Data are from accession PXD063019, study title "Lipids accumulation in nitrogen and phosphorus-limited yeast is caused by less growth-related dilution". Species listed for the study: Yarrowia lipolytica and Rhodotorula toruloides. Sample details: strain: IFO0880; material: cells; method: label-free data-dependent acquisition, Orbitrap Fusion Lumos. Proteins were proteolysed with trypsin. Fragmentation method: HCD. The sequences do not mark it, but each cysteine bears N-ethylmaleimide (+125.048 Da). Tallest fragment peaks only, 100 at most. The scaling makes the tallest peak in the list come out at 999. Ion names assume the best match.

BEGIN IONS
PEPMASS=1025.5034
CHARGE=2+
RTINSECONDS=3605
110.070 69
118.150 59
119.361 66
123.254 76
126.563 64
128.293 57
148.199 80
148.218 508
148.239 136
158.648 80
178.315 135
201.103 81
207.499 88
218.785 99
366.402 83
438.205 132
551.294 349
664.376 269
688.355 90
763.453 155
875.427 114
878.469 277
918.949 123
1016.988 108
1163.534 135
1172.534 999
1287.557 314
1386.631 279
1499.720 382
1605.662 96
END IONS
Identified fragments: {"y11": 1172.534, "y12 +D": 1287.557, "y13 +V": 1386.631, "y14 +L": 1499.720, "y16 2+ +HL": 875.427, "y17 2+ +S": 918.949, "b4": 438.205, "b5 +L": 551.294, "b6 +L": 664.376, "b7 +V": 763.453, "b8 +D": 878.469, "prec-NH3 2+": 1016.988, "imm(H)": 110.070}
Suggested sequence: NVSHLLVDPSCSGSGIPSR
Posterior probability: 90%
Molecular formula: C86H140N26O30S | Calculated monoisotopic mass: 2048.9949 Da | Precursor mass error: -1.3 ppm | Intensity explained: 65% | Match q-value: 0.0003 | Stretches of unproven order: N1-V2, P9-R19